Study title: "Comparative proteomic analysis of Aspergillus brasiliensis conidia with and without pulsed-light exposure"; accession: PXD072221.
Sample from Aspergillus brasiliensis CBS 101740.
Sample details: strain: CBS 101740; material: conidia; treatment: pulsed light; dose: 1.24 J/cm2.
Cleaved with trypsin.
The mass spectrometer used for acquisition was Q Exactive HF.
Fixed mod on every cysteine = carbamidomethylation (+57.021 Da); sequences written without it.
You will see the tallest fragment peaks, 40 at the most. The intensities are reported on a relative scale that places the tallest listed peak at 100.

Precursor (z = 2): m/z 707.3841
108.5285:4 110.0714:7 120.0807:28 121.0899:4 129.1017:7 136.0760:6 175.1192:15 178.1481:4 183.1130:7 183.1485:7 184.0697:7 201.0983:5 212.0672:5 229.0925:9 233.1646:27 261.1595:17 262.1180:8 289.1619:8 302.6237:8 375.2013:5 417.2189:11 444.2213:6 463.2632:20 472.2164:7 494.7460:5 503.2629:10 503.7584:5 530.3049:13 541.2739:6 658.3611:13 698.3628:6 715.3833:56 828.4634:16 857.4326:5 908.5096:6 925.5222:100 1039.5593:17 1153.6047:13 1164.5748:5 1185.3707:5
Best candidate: LFNNPLGQLQNR
Est. probability: 99%
Modified residues: none
Chemical formula: C62H100N20O18
Monoisotopic mass: 1412.7524 Da
Precursor mass error: +0.8 ppm
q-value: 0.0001
Source protein: Eukaryotic translation initiation factor 3 subunit E (INT6, A0A1L9UX28)
Protein's organism: Aspergillus brasiliensis
Residues whose order the peaks leave open: L1-F2
Fragment ions: 925.5222 y8; 715.3833 y6; 120.0807 F immonium; 233.1646 a2; 463.2632 y8++; 1039.5593 y9; 261.1595 b2; 828.4634 y7; 175.1192 y1; 1153.6047 y10; 530.3049 y4; 658.3611 y5; 417.2189 y3; 229.0925 int NN; 289.1619 y2; 262.1180 int FN; 472.2164 b4-NH3; 698.3628 y6-NH3; 201.0983 int NN-CO; 375.2013 b3